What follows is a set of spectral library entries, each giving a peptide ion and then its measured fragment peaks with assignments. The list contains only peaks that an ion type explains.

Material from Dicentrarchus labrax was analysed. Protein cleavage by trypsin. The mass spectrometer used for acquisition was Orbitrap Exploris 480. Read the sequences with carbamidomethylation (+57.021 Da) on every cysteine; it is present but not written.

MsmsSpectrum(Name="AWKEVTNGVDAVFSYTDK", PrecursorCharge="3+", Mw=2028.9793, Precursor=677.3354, peakList=[(120.0807, 100, "imm F"), (129.1022, 55, "y1-H2O"), (130.0862, 8, "y1-NH3"), (136.0759, 25, "imm Y"), (147.1129, 16, "y1"), (159.0919, 36, "imm W"), (230.1290, 9, "a2"), (258.1222, 12, "b2"), (262.1434, 8, "y2"), (286.1403, 8, "int. VDA"), (297.1555, 8, "int. VTN-H2O"), (315.1667, 17, "int. VTN"), (363.1869, 16, "y3"), (526.2523, 11, "y4"), (613.2829, 29, "y5"), (760.3516, 66, "y6"), (859.4237, 19, "y7"), (869.4266, 8, "b8-NH3"), (886.4441, 15, "b8"), (930.4559, 14, "y8"), (1045.4880, 41, "y9")])
ID confidence: 99%